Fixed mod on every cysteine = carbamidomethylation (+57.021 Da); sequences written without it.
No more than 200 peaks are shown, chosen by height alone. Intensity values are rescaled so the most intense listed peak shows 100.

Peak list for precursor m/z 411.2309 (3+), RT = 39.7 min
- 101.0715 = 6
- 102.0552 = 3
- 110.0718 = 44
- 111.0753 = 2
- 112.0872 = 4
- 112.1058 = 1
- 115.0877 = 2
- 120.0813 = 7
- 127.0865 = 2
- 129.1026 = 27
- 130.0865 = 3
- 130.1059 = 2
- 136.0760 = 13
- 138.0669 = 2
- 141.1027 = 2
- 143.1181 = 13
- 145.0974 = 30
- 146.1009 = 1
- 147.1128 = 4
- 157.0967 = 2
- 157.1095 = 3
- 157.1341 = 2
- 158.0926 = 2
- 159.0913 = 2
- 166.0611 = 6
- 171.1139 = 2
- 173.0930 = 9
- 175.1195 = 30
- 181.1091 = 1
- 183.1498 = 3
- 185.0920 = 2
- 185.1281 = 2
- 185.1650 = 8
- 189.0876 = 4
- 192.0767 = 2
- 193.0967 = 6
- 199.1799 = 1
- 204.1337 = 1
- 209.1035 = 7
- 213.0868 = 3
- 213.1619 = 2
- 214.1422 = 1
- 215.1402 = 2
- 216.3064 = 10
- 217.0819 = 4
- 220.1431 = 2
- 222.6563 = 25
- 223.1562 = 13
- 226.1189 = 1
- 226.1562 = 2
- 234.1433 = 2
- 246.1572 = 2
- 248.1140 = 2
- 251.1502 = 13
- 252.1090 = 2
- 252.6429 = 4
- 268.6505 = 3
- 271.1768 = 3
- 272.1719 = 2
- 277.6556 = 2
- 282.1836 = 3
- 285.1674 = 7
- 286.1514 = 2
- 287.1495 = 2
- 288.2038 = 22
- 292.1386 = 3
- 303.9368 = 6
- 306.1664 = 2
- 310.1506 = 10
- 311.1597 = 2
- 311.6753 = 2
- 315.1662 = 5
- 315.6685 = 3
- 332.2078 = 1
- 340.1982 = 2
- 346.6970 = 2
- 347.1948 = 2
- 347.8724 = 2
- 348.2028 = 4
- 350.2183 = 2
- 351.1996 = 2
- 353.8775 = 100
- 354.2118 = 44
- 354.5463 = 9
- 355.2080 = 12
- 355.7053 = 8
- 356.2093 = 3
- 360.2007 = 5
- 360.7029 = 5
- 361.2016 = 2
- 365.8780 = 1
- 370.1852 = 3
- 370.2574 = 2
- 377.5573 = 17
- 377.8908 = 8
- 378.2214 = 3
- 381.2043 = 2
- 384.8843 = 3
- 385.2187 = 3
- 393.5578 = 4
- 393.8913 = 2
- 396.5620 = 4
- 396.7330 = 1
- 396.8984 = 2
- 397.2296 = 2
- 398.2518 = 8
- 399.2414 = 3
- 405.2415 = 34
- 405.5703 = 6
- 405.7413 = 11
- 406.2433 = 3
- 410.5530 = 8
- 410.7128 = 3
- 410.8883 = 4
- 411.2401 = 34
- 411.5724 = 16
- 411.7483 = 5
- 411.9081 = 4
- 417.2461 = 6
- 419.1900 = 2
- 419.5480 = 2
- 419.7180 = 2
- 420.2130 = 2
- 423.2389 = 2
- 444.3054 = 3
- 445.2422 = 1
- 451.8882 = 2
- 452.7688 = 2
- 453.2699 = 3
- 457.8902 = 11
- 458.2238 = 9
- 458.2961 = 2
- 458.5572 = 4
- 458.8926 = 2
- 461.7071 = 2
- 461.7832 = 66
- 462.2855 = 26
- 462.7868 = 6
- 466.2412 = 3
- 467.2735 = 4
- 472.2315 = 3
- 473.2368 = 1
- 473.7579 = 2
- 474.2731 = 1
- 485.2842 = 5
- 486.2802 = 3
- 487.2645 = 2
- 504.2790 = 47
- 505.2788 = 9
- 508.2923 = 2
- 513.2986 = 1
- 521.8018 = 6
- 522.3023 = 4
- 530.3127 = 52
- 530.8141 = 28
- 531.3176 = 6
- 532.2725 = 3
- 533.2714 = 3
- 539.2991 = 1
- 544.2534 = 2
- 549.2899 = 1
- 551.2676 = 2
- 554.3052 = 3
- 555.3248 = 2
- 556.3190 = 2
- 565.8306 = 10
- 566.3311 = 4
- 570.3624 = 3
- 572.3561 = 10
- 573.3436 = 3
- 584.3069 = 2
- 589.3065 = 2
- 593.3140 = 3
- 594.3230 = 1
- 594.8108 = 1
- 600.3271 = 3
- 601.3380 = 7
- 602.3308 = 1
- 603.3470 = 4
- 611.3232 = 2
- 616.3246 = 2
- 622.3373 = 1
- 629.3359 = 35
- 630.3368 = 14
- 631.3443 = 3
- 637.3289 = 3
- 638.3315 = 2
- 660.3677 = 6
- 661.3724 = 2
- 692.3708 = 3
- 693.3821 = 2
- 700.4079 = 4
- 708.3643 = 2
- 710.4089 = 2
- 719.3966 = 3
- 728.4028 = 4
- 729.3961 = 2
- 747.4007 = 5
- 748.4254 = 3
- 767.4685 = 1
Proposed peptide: RQLSSGVSEIR
Probability correct: 99%
Not ruled out: -
Mods: none
Chemical formula: C50H90N18O18
Calculated mass: 1230.6680 Da
Mass error: +2.3 ppm
Bond coverage: 9 of 10
Observed mass: 1230.671 Da
Cleavage: one end was not made by the enzyme
Peak assignments: [(504.2790, "y4"), (629.3359, "b6"), (175.1195, "y1"), (288.2038, "y2"), (630.3368, "b6 iso1"), (505.2788, "y4 iso1"), (355.7053, "b7-H2O 2+"), (398.2518, "b3"), (285.1674, "b2"), (101.0715, "Q immonium"), (417.2461, "y3"), (660.3677, "y6"), (747.4007, "y7"), (485.2842, "b4"), (467.2735, "b4-H2O"), (252.6429, "y4 2+"), (603.3470, "y5"), (112.0872, "R-NH3 immonium"), (728.4028, "b7"), (700.4079, "a7"), (102.0552, "E immonium"), (271.1768, "y2-NH3"), (554.3052, "b5-H2O"), (631.3443, "b6 iso2"), (157.1095, "y1-H2O"), (356.2093, "b7-H2O 2+ iso1"), (158.0926, "y1-NH3"), (306.1664, "b6-H2O 2+"), (661.3724, "y6 iso1"), (611.3232, "b6-H2O"), (277.6556, "b5-H2O 2+"), (729.3961, "y7-H2O"), (370.2574, "a3"), (234.1433, "b4-H2O 2+")]

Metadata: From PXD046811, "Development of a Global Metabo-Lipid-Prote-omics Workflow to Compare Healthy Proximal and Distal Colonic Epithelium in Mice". Taxonomy: Mus musculus. Conditions of this sample: genotype: wild type; health: healthy. Protein cleavage by trypsin. Which instrument and fragmentation? Q Exactive HF-X and HCD.